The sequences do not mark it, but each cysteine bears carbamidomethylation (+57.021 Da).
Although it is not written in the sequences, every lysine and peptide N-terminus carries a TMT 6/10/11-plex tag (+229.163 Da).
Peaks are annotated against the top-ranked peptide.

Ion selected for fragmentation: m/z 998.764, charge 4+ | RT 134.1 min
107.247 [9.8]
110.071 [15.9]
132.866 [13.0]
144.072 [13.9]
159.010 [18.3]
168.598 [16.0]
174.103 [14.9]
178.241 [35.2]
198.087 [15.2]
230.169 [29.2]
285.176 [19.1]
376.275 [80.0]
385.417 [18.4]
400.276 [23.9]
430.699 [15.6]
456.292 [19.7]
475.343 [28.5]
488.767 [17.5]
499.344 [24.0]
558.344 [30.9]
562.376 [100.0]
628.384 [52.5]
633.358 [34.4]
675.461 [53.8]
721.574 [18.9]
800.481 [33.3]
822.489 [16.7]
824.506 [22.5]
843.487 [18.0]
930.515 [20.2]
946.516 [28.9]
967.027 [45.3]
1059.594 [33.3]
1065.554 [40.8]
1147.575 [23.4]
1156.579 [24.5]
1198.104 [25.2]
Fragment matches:
- 376.275: y1 +K
- 475.343: y2 +V
- 562.376: y3 +S
- 675.461: y4 +I
- 822.489: y5 +M(ox)
- 400.276: b2 +GL
- 499.344: b3 +V
- 628.384: b4 +E
- 824.506: b6 +PV
- 1065.554: b19-H2O++
- 1147.575: b20-NH3++
- 1198.104: b21-NH3++
- 110.071: imm(H)
- 230.169: cleaved tag
Proposed peptides:
#1 GLVEPVNIVDNGDGTHTVTYTPSQEGPYM(ox)ISVK 90%
Formula: C170[13C]8H281N41[15N]2O58S
Explained intensity: 51%
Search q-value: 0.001
From protein: Calponin-homology (CH) domain-containing protein (FLNB, A0ABI7YC43)
Taxon: Felis catus
Precursor neutral mass: 3991.027 Da

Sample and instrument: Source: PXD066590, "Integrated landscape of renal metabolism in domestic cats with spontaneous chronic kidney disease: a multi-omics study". Organism: Felis catus. Sample conditions: material: kidney cortex. Enzymatic digestion was performed using trypsin. Analysis was carried out on Orbitrap Fusion Lumos.